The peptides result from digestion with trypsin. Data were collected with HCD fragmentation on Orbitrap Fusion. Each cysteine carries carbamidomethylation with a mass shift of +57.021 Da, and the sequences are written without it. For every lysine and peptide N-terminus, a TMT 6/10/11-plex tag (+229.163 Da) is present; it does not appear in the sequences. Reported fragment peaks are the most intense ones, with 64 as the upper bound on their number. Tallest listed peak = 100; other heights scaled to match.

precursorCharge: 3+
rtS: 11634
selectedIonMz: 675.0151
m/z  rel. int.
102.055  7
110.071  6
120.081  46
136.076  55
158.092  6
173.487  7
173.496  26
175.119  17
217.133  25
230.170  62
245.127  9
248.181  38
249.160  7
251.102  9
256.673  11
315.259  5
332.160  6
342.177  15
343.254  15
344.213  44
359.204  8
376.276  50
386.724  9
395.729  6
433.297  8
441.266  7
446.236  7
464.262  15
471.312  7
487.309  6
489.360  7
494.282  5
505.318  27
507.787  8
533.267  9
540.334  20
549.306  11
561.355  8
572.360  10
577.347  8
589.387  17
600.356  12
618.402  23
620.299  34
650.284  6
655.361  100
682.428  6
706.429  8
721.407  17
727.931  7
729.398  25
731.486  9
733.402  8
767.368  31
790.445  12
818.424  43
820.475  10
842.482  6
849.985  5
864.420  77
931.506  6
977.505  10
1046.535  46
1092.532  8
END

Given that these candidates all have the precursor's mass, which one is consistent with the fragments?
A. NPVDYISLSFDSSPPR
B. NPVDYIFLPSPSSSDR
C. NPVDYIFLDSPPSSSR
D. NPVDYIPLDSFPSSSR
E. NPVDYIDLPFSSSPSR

Option E, NPVDYIDLPFSSSPSR.

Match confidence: 99%
Marked peaks: 175.119 y(1), 359.204 y(3), 446.236 y(4), 533.267 y(5), 620.299 y(6), 767.368 y(7), 864.420 y(8), 977.505 y(9), 1092.532 y(10), 344.213 b(1), 441.266 b(2), 540.334 b(3), 655.361 b(4), 818.424 b(5), 931.506 b(6), 1046.535 b(7), 158.092 y(1)-NH3, 245.127 y(2)-NH3, 342.177 y(3)-NH3, 332.160 internal-PFS, 120.081 Imm-F, 136.076 Imm-Y, 230.170 whole tag